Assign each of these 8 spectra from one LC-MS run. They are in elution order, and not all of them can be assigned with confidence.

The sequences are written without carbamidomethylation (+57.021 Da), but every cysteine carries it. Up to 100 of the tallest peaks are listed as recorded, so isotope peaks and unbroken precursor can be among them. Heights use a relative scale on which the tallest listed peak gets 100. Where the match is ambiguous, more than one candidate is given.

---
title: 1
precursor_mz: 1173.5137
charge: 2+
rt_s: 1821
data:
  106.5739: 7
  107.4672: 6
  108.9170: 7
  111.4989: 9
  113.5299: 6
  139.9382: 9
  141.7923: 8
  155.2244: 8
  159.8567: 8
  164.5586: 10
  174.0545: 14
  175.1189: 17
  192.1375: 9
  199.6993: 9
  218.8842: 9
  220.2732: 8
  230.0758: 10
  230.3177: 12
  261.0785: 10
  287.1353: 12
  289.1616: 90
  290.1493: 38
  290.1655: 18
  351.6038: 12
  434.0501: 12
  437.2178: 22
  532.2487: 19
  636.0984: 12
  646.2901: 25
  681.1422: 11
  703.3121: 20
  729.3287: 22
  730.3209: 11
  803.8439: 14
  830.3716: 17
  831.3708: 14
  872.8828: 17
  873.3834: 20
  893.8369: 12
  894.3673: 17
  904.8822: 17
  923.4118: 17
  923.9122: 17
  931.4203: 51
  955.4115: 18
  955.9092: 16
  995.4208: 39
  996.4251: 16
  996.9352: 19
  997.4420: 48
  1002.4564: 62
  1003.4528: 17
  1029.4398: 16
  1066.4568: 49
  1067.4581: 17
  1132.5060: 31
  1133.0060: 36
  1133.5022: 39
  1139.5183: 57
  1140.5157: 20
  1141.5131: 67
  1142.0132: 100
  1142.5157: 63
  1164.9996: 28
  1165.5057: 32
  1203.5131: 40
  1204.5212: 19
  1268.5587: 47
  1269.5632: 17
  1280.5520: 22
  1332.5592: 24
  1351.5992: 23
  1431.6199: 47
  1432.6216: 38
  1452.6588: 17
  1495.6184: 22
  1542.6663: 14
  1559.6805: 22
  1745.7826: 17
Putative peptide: VW[Trp->Kynurenin]FTGQQYEHATTM[Oxidation]NQDNR (0.90)
PTMs: oxidation to kynurenine on W2 and oxidation on M14
Error: -0.1 ppm
Matched intensity: 77%
Backbone bonds with an ion: 13 of 18
Fragment assignments: y1 at 175.1189, y2 at 289.1616, y4 at 532.2487, y5 at 646.2901, y7 at 894.3673, y8 at 995.4208, y9 at 1066.4568, y10 at 1203.5131, y11 at 1332.5592, y12 at 1495.6184, y15++ at 904.8822, y16++ at 955.4115, b2 at 290.1493, b3 at 437.2178, b11 at 1351.5992, b12 at 1452.6588, b17++ at 1029.4398, y6-CH4SO at 729.3287, y7-CH4SO at 830.3716, y8-CH4SO at 931.4203, y9-CH4SO at 1002.4564, y10-CH4SO at 1139.5183, y11-CH4SO at 1268.5587, y12-CH4SO at 1431.6199, y13-CH4SO at 1559.6805, y15-CH4SO++ at 872.8828, y16-CH4SO++ at 923.4118, b8-NH3 at 997.4420, p-CH4SO++ at 1141.5131, p-NH3++ at 1164.9996, int. DN at 230.0758, int. TGQ at 287.1353, y2 isotope at 290.1655, y7-CH4SO isotope at 831.3708, y15-CH4SO++ isotope at 873.3834, y16-CH4SO++ isotope at 923.9122, y16++ isotope at 955.9092, y8 isotope at 996.4251, y9-CH4SO isotope at 1003.4528, y9 isotope at 1067.4581, y10-CH4SO isotope at 1140.5157, p-CH4SO++ isotope at 1142.0132, p-CH4SO++ 2nd isotope at 1142.5157, p-NH3++ isotope at 1165.5057, y10 isotope at 1204.5212, y11-CH4SO isotope at 1269.5632, y12-CH4SO isotope at 1432.6216

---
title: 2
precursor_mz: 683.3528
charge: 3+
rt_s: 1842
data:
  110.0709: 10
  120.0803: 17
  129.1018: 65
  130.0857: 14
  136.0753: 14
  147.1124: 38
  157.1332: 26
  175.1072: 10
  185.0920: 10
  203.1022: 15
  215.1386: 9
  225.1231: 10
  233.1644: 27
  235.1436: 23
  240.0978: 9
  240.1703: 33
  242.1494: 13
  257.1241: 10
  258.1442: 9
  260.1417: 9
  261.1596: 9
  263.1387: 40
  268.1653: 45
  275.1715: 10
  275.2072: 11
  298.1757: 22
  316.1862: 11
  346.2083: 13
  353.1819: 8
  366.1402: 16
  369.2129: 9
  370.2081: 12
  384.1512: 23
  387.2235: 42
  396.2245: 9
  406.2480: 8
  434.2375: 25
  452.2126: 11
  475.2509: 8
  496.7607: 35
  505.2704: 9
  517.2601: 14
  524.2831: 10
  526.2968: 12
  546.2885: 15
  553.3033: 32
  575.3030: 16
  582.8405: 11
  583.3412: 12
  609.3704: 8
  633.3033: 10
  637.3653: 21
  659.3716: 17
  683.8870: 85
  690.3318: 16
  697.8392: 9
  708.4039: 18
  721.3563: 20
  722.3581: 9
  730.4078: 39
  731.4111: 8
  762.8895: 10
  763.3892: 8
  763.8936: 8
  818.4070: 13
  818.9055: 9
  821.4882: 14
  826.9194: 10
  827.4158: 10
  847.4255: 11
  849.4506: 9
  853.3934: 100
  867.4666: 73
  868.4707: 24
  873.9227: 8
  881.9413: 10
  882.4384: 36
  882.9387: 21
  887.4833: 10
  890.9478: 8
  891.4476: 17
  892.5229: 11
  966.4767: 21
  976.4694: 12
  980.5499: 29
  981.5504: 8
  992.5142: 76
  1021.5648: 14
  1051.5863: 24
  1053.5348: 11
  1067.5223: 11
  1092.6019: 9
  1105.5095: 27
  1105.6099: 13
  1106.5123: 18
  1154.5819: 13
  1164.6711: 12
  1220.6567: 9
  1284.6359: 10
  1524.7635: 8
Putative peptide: [Delta:H(2)C(2)]-LQQQLQETGFKGEEMKK (0.90)
PTMs: an acetaldehyde adduct on the N-terminus
Error: -2.1 ppm
Matched intensity: 30%
Backbone bonds with an ion: 11 of 16
Fragment assignments: y1 at 147.1124, y2 at 275.2072, y3 at 406.2480, y6 at 721.3563, y7 at 849.4506, y9 at 1053.5348, y10 at 1154.5819, y13 at 1524.7635, y13++ at 762.8895, y14++ at 826.9194, y15++ at 890.9478, b2 at 268.1653, b3 at 396.2245, b4 at 524.2831, b5 at 637.3653, y1-H2O at 129.1018, y1-NH3 at 130.0857, y12-NH3++ at 697.8392, y14-NH3++ at 818.4070, y15-H2O++ at 881.9413, y15-NH3++ at 882.4384, a2 at 240.1703, a5 at 609.3704, int. QQL at 370.2081, int. TGFK at 434.2375, imm(F) at 120.0803, y6 isotope at 722.3581, y13++ isotope at 763.3892, y13++ 2nd isotope at 763.8936, y14-NH3++ isotope at 818.9055, y14++ isotope at 827.4158, y15-NH3++ isotope at 882.9387, y15++ isotope at 891.4476

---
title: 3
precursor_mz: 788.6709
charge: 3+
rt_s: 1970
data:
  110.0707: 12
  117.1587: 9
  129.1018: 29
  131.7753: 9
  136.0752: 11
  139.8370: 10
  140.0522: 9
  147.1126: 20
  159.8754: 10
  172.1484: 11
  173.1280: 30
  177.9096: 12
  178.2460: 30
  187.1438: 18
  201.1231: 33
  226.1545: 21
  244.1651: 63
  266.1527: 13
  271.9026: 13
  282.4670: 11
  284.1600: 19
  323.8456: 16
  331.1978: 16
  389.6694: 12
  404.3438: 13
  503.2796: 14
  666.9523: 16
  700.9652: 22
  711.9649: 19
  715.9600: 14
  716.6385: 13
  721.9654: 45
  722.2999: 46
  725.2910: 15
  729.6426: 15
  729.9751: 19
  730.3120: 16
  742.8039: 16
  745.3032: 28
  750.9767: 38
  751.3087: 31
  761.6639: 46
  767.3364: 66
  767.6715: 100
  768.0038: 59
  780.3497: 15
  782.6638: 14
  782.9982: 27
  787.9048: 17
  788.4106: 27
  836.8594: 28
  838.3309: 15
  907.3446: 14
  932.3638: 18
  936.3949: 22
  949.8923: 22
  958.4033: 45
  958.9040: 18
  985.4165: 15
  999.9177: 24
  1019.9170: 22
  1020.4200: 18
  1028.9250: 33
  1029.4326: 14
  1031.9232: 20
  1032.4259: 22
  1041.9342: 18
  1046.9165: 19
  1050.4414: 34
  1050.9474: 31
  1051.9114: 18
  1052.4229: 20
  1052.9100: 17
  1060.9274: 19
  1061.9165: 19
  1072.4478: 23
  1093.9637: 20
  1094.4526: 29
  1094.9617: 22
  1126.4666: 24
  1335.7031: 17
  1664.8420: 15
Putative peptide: LSTM[Oxidation]NESNCITLEQGEATSPK with a calcium ion in place of two protons (+37.947 Da) (unlocalised) (0.40); else anything else (0.60)
Fragment assignments: y1 at 147.1126, y2 at 244.1651, y3 at 331.1978, y5 at 503.2796, y15++ at 836.8594, y17++ at 958.4033, y18++ at 1031.9232, y19+++ at 721.9654, y20+++ at 750.9767, b2 at 201.1231, y1-H2O at 129.1018, y2-H2O at 226.1545, y17-NH3++ at 949.8923, y18-CH4SO++ at 999.9177, b3-H2O at 284.1600, a2 at 173.1280, p-CH4SO+++ at 767.3364, p-H2O+++ at 782.6638, p-NH3+++ at 782.9982, y19+++ isotope at 722.2999, y20+++ isotope at 751.3087, p-CH4SO+++ isotope at 767.6715, p-CH4SO+++ 2nd isotope at 768.0038, y17++ isotope at 958.9040, y18++ isotope at 1032.4259

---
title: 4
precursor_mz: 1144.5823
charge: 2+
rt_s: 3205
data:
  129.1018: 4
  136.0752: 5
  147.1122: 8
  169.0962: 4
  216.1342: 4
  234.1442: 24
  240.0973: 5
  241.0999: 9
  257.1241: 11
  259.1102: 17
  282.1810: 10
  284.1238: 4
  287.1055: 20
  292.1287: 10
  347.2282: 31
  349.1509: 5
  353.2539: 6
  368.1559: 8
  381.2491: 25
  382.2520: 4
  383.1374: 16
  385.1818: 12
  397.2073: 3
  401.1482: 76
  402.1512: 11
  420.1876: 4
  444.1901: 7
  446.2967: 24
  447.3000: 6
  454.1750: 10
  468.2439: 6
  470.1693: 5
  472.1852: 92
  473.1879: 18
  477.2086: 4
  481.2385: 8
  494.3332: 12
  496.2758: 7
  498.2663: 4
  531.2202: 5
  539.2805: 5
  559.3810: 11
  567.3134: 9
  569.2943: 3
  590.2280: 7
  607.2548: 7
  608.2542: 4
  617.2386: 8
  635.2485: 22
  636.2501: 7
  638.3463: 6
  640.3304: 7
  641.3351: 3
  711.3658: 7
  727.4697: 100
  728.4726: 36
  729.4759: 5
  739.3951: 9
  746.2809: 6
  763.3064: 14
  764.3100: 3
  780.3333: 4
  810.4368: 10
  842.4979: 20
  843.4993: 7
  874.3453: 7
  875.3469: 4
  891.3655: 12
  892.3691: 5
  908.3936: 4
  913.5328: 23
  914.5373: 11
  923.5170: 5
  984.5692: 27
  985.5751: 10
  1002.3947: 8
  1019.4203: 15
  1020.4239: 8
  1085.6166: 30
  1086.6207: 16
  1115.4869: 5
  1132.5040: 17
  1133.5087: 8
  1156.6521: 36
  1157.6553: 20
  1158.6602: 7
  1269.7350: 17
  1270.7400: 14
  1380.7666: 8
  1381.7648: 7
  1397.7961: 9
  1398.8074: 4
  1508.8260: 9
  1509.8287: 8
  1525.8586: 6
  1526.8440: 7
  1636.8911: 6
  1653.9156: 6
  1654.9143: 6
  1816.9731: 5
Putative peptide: [Delta:H(2)C(2)]-EMNAYQQQLATAADPALVISK (0.90)
PTMs: an acetaldehyde adduct on the N-terminus
Error: -0.8 ppm
Matched intensity: 88%
Backbone bonds with an ion: 18 of 20
Fragment assignments: y1 at 147.1122, y2 at 234.1442, y3 at 347.2282, y4 at 446.2967, y5 at 559.3810, y7 at 727.4697, y8 at 842.4979, y9 at 913.5328, y10 at 984.5692, y11 at 1085.6166, y12 at 1156.6521, y13 at 1269.7350, y14 at 1397.7961, y15 at 1525.8586, y16 at 1653.9156, y17 at 1816.9731, b2 at 287.1055, b3 at 401.1482, b4 at 472.1852, b5 at 635.2485, b6 at 763.3064, b7 at 891.3655, b8 at 1019.4203, b9 at 1132.5040, y1-H2O at 129.1018, y2-H2O at 216.1342, y14-NH3 at 1380.7666, y15-NH3 at 1508.8260, y16-NH3 at 1636.8911, b3-H2O at 383.1374, b4-H2O at 454.1750, b5-H2O at 617.2386, b6-NH3 at 746.2809, b7-NH3 at 874.3453, b8-NH3 at 1002.3947, b9-NH3 at 1115.4869, a2 at 259.1102, a4 at 444.1901, a5 at 607.2548, int. PA at 169.0962, int. QQ at 257.1241, int. PAL at 282.1810, int. ADP at 284.1238, int. YQ at 292.1287, int. NAY at 349.1509, int. PALV at 381.2491, int. QQQ at 385.1818, int. DPAL at 397.2073, int. YQQ at 420.1876, int. NAYQ at 477.2086, int. PALVI at 494.3332, int. QQQL at 498.2663, imm(Y) at 136.0752, int. PALV isotope at 382.2520, b3 isotope at 402.1512, y4 isotope at 447.3000, b4 isotope at 473.1879, a5 isotope at 608.2542, b5 isotope at 636.2501, y7 isotope at 728.4726, y7 2nd isotope at 729.4759, b6 isotope at 764.3100, y8 isotope at 843.4993, b7-NH3 isotope at 875.3469, b7 isotope at 892.3691, y9 isotope at 914.5373, y10 isotope at 985.5751, b8 isotope at 1020.4239, y11 isotope at 1086.6207, b9 isotope at 1133.5087, y12 isotope at 1157.6553, y12 2nd isotope at 1158.6602, y13 isotope at 1270.7400, y14-NH3 isotope at 1381.7648, y14 isotope at 1398.8074, y15-NH3 isotope at 1509.8287, y16 isotope at 1654.9143

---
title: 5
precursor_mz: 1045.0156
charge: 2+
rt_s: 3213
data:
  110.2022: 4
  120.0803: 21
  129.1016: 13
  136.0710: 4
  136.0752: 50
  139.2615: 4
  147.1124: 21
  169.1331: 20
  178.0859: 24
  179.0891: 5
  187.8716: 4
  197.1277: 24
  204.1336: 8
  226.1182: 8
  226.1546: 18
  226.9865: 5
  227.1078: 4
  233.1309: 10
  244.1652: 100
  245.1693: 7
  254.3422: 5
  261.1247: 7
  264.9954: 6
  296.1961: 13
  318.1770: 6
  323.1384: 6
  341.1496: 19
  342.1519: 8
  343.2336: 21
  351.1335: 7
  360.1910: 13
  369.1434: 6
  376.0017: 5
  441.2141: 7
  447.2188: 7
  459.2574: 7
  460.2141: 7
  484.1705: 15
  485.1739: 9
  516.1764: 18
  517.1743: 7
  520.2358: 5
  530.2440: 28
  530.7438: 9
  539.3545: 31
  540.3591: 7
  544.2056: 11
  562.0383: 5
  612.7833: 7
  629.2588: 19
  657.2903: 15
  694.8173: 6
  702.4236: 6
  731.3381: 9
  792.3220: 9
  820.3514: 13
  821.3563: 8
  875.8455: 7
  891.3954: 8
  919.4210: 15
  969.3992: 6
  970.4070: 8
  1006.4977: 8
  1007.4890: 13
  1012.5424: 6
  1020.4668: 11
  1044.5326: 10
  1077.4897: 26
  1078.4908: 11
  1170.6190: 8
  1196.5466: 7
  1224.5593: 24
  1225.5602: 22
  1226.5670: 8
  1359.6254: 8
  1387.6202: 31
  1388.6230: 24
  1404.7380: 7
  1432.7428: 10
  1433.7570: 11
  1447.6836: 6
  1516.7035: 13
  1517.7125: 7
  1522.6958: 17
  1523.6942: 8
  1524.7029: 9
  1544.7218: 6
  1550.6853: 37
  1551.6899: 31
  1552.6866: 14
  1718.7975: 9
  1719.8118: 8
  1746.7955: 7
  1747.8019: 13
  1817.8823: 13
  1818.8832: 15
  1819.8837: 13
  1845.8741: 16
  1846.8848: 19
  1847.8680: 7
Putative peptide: M[Oxidation]LD[Dehydrated]EGIYVTGFYYPVVPK (0.60); else M[Oxidation]LDE[Dehydrated]GIYVTGFYYPVVPK (0.25)
From protein: 2-amino-3-ketobutyrate coenzyme A ligase (kbl, A0A2G9II59)
Fragment assignments (top candidate): y1 at 147.1124, y2 at 244.1652, y3 at 343.2336, y5 at 539.3545, y6 at 702.4236, y8 at 1012.5424, y10 at 1170.6190, y12 at 1432.7428, b2 at 261.1247, b5 at 544.2056, b6 at 657.2903, b7 at 820.3514, b8 at 919.4210, b9 at 1020.4668, b10 at 1077.4897, b11 at 1224.5593, b12 at 1387.6202, b13 at 1550.6853, b15 at 1746.7955, b16 at 1845.8741, y1-H2O at 129.1016, y2-H2O at 226.1546, b2-CH4SO at 197.1277, a2 at 233.1309, a12 at 1359.6254, a13 at 1522.6958, a16 at 1817.8823, int. PVV at 296.1961, int. YPV at 360.1910, int. YPVV at 459.2574, imm(F) at 120.0803, imm(Y) at 136.0752, y2 isotope at 245.1693, y5 isotope at 540.3591, b7 isotope at 821.3563, b10 isotope at 1078.4908, b11 isotope at 1225.5602, b11 2nd isotope at 1226.5670, b12 isotope at 1388.6230, y12 isotope at 1433.7570, a13 isotope at 1523.6942, a13 2nd isotope at 1524.7029, b13 isotope at 1551.6899, b13 2nd isotope at 1552.6866, b15 isotope at 1747.8019, a16 isotope at 1818.8832, a16 2nd isotope at 1819.8837, b16 isotope at 1846.8848

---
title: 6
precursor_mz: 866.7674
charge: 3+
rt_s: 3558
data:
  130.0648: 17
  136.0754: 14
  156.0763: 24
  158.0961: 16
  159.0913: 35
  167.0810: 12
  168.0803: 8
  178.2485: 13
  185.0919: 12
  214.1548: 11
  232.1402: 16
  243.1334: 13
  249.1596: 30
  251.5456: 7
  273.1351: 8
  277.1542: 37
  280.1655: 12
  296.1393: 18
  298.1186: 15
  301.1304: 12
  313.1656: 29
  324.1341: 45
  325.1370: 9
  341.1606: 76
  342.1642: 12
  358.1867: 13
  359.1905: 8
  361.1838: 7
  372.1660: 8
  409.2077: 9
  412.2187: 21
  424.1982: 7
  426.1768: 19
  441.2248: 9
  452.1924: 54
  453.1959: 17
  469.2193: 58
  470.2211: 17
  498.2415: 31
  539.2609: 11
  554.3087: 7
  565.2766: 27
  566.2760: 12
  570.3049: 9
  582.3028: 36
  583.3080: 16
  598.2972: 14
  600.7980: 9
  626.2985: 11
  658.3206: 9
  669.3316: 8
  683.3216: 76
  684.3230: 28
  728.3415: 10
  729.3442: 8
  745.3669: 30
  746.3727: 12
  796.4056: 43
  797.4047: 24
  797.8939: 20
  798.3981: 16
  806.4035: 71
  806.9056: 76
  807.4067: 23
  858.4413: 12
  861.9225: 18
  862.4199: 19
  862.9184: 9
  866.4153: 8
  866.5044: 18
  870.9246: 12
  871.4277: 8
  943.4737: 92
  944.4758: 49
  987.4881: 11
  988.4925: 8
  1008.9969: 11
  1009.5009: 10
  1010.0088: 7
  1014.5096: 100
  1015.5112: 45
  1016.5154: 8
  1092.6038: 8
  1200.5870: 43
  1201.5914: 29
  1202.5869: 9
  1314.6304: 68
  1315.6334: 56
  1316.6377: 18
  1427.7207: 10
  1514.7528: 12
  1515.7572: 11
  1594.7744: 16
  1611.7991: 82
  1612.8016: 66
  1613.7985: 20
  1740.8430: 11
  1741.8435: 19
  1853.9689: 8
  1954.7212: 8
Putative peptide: [Delta:H(2)C(2)]-QWQIYIEPSINWAFLGQHEGR (0.75); else anything else (0.25)
Fragment assignments: y2 at 232.1402, y3 at 361.1838, y4 at 498.2415, y5 at 626.2985, y6 at 683.3216, y7 at 796.4056, y8 at 943.4737, y9 at 1014.5096, y10 at 1200.5870, y10++ at 600.7980, y11 at 1314.6304, y12 at 1427.7207, y13 at 1514.7528, y14 at 1611.7991, y14++ at 806.4035, y15 at 1740.8430, y15++ at 870.9246, y17++ at 1008.9969, b2 at 341.1606, b3 at 469.2193, b4 at 582.3028, b5 at 745.3669, b7 at 987.4881, y14-NH3 at 1594.7744, y14-NH3++ at 797.8939, y15-H2O++ at 861.9225, b2-NH3 at 324.1341, b3-NH3 at 452.1924, b4-NH3 at 565.2766, b5-NH3 at 728.3415, a2 at 313.1656, a3 at 441.2248, a4 at 554.3087, int. PS-H2O at 167.0810, int. PS at 185.0919, int. IE at 243.1334, int. IY-CO at 249.1596, int. NW-CO at 273.1351, int. IY at 277.1542, int. NW at 301.1304, int. NWA at 372.1660, int. PSIN at 412.2187, int. PSINW at 598.2972, int. PSINWA at 669.3316, imm(Y) at 136.0754, imm(W) at 159.0913, b2-NH3 isotope at 325.1370, b2 isotope at 342.1642, b3-NH3 isotope at 453.1959, b3 isotope at 470.2211, b4-NH3 isotope at 566.2760, b4 isotope at 583.3080, y6 isotope at 684.3230, b5-NH3 isotope at 729.3442, b5 isotope at 746.3727, y7 isotope at 797.4047, y14-NH3++ isotope at 798.3981, y14++ isotope at 806.9056, y14++ 2nd isotope at 807.4067, y15-H2O++ isotope at 862.4199, y15-H2O++ 2nd isotope at 862.9184, y15++ isotope at 871.4277, y8 isotope at 944.4758, b7 isotope at 988.4925, y17++ isotope at 1009.5009, y17++ 2nd isotope at 1010.0088, y9 isotope at 1015.5112, y9 2nd isotope at 1016.5154, y10 isotope at 1201.5914, y10 2nd isotope at 1202.5869, y11 isotope at 1315.6334, y11 2nd isotope at 1316.6377, y13 isotope at 1515.7572, y14 isotope at 1612.8016, y14 2nd isotope at 1613.7985, y15 isotope at 1741.8435

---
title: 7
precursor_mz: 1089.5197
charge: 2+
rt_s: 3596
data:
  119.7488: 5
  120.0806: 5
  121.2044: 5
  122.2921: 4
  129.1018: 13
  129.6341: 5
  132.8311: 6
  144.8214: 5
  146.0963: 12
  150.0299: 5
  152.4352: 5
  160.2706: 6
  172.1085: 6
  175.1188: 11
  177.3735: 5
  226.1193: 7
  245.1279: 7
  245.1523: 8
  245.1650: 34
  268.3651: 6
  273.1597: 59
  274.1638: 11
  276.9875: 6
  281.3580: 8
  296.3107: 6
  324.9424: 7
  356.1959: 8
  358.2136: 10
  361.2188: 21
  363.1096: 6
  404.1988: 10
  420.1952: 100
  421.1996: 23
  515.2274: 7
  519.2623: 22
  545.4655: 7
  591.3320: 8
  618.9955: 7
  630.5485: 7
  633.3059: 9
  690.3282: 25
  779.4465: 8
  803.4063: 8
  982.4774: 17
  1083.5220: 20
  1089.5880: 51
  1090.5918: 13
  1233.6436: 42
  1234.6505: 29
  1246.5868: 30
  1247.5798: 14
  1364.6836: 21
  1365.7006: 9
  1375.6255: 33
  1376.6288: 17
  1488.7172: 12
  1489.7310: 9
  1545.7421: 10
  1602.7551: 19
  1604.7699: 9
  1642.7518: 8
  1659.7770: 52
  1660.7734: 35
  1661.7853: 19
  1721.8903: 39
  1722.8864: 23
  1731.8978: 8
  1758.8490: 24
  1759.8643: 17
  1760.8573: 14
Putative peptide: [Delta:H(2)C(2)]-VFM[Oxidation]VGGGLEYTYNNMVSVR (0.85); else anything else (0.15)
PTMs: an acetaldehyde adduct on the N-terminus and oxidation on M3
Error: -1.7 ppm
Matched intensity: 61%
Backbone bonds with an ion: 13 of 18
Fragment assignments: y1 at 175.1188, y3 at 361.2188, y5 at 591.3320, y8 at 982.4774, y9 at 1083.5220, y10 at 1246.5868, y11 at 1375.6255, y12 at 1488.7172, y13 at 1545.7421, y14 at 1602.7551, y15 at 1659.7770, y16 at 1758.8490, b2 at 273.1597, b3 at 420.1952, b4 at 519.2623, b6 at 633.3059, b7 at 690.3282, b8 at 803.4063, y15-NH3 at 1642.7518, b3-CH4SO at 356.1959, a2 at 245.1650, imm(F) at 120.0806, b2 isotope at 274.1638, b3 isotope at 421.1996, y10 isotope at 1247.5798, y11 isotope at 1376.6288, y12 isotope at 1489.7310, y15 isotope at 1660.7734, y15 2nd isotope at 1661.7853, y16 isotope at 1759.8643, y16 2nd isotope at 1760.8573

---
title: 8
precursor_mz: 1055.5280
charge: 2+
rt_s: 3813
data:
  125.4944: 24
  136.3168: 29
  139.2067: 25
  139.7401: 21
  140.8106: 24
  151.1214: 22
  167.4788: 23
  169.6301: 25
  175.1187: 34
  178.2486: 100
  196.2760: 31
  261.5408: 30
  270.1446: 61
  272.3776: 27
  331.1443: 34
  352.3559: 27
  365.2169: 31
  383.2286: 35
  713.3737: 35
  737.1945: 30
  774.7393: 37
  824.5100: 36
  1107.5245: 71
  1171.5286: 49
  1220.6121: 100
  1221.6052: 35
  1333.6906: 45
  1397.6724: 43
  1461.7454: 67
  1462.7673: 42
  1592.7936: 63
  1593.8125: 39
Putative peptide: [Delta:H(2)C(2)]-DKLAMQIIQM[Oxidation]AGMYLGER (0.20); else [Delta:H(2)C(2)]-DKLAMQIIQMAGM[Oxidation]YLGER (0.10); else anything else (0.70)
Fragment assignments (top candidate): y1 at 175.1187, y10 at 1171.5286, y12 at 1397.6724, b2 at 270.1446, b3 at 383.2286, b6 at 713.3737, y10-CH4SO at 1107.5245, y11-CH4SO at 1220.6121, y12-CH4SO at 1333.6906, y13-CH4SO at 1461.7454, y14-CH4SO at 1592.7936, b3-H2O at 365.2169, int. AMQ at 331.1443, y11-CH4SO isotope at 1221.6052

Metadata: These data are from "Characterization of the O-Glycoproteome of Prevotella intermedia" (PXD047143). Species: Prevotella intermedia ATCC 25611 = DSM 20706. For digestion, trypsin was used. These spectra were measured on Orbitrap Fusion Lumos.